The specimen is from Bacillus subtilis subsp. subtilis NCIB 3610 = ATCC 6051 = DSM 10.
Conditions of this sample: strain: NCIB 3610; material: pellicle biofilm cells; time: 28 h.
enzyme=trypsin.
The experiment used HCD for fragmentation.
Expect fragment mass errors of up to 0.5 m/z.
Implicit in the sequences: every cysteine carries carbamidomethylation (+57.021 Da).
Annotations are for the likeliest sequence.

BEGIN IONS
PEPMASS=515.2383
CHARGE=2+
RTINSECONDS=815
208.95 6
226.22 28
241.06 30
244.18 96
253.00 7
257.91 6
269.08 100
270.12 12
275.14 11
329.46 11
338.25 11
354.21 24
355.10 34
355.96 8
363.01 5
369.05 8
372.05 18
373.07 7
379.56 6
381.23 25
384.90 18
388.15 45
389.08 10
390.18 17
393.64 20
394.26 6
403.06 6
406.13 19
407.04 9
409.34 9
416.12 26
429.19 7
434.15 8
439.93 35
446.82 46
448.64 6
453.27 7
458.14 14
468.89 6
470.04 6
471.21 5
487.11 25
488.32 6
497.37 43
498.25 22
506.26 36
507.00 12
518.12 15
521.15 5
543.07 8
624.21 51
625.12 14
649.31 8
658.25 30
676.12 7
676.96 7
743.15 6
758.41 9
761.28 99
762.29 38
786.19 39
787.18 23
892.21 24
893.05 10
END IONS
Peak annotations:
ion	m/z
y(2)	244.18
y(3)	372.05
y(4)	487.11
y(5)	624.21
y(6)	761.28
y(6)^2	381.23
y(7)	892.21
y(7)^2	446.82
b(2)	269.08
b(3)	406.13
b(4)	543.07
b(5)	658.25
b(6)	786.19
y(3)-18	354.21
y(4)-17	470.04
y(6)-18	743.15
b(3)-18	388.15
a(2)	241.06
prec-18^2	506.26
y(3) iso1	373.07
b(3)-18 iso1	389.08
y(5) iso1	625.12
y(6) iso1	762.29
b(6) iso1	787.18
y(7) iso1	893.05
Candidate: HMHHDQPK
Posterior probability: 99%
Theoretical neutral mass: 1028.4610 Da | Matched intensity: 63% | Cleavages seen: 6 of 7 | Protein match: Sporulation-killing factor biosynthesis protein SkfC (skfC, O31425) | Species: Bacillus subtilis | Residues whose order the peaks leave open: P7-K8